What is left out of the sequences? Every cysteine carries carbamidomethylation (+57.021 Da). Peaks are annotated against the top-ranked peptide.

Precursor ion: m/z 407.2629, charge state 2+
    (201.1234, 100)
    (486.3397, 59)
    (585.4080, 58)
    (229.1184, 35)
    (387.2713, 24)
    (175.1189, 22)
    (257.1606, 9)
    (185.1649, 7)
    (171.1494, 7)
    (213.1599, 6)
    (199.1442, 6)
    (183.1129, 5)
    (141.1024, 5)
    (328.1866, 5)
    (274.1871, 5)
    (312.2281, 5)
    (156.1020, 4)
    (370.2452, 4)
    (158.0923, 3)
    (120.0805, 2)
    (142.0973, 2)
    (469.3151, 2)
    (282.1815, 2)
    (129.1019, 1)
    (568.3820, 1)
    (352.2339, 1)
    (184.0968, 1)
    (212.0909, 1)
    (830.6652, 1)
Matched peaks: 175.1189 (y1 +R), 274.1871 (y2 +V), 387.2713 (y3 +L), 486.3397 (y4 +V), 585.4080 (y5 +V), 229.1184 (b2 +DL), 328.1866 (b3 +V), 158.0923 (y1-17), 257.1606 (y2-17), 370.2452 (y3-17), 469.3151 (y4-17), 568.3820 (y5-17), 201.1234 (a2), 171.1494 (int. VV-28), 185.1649 (int. LV-28), 199.1442 (int. VV), 213.1599 (int. LV), 312.2281 (int. LVV)
Call: DLVVLVR
Chance of being right: 99%
Theoretical neutral mass: 812.5120 Da
Cleavages seen: 5 of 6
Protein's organism: Homo sapiens

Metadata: Cleavage enzyme: trypsin. What were the spectra measured on? Q Exactive.